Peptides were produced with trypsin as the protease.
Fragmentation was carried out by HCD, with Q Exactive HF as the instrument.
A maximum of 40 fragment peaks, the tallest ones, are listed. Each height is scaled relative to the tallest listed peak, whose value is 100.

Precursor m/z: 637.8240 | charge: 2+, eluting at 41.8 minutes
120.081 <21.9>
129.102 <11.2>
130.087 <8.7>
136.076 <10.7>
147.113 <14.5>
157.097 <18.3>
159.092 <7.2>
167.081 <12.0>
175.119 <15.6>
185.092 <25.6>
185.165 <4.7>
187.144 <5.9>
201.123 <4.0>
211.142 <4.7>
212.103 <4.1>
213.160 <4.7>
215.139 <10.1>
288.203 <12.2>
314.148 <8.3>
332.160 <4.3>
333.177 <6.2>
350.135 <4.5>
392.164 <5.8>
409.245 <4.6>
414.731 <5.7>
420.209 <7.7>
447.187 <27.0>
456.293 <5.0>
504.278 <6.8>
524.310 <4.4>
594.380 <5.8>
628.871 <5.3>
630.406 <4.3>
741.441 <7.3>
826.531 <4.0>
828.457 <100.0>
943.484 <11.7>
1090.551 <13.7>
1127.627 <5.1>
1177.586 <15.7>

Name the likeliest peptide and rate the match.
PSFDPNLSELR (confident)

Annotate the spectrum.
y(1) +R 175.119, y(2) +L 288.203, y(4) +SE 504.278, y(7) +PNL 828.457, y(7)++ 414.731, y(8) +D 943.484, y(9) +F 1090.551, y(10) +S 1177.586, b(2) +PS 185.092, b(3) +F 332.160, b(4) +D 447.187, b(2)-H2O 167.081, b(3)-H2O 314.148, a(2) 157.097, internal LS 201.123, internal PN 212.103, internal SFD 350.135, Imm-F 120.081

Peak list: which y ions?
y1, y2, y4, y7, y8, y9 and y10.

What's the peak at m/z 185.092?
The identity of the m/z 185.092 peak is b(2): the first 2 residues (PS), charge 1+.

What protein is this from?
DNA mismatch repair protein Msh2 (MSH2, P43246), residues 472 to 482.

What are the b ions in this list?
b2, b3 and b4.